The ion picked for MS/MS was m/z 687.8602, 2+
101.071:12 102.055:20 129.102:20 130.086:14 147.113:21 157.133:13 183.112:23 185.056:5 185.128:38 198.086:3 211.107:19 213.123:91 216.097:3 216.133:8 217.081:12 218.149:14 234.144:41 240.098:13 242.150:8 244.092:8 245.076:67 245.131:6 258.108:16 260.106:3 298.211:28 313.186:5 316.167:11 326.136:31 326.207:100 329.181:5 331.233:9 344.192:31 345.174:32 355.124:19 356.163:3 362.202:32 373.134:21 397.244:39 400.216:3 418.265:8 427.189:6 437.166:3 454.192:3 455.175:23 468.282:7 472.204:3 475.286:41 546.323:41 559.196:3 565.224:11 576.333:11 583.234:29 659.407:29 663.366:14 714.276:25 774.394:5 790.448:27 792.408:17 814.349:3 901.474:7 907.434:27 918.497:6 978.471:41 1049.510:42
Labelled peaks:
147.113 y1 +K
218.149 y2 +A
331.233 y3 +I
418.265 y4 +S
475.286 y5 +G
576.333 y6 +T
663.366 y7 +S
792.408 y8 +E
907.434 y9 +D
978.471 y10 +A
1049.510 y11 +A
213.123 b2 +[Acetyl]-GI
326.207 b3 +L
397.244 b4 +A
468.282 b5 +A
129.102 y1-H2O
130.086 y1-NH3
774.394 y8-H2O
185.128 a2
298.211 a3
217.081 internal-ES
245.076 internal-DE
258.108 internal-AAD
329.181 internal-GSIA
102.055 immonium E
Rank 1: [Acetyl]-GILAADESTGSIAK
Confidence in the match: firm, 99%
Other contenders: nothing close
Calculated mass: 1373.7038 Da | Mass error: +1.5 ppm | Bonds covered: 12 of 13 | Order not shown by the fragments: G1-I2

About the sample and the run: The sample originates from Homo sapiens. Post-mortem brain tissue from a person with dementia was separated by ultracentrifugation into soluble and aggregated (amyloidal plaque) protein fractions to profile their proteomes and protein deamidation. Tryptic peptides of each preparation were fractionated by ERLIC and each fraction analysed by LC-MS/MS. Sample details: run type: fraction series; material: post-mortem brain tissue; clinical group: dementia; fraction: ERLIC fraction 11. Enzyme used for proteolysis: trypsin. The data were collected using HCD fragmentation.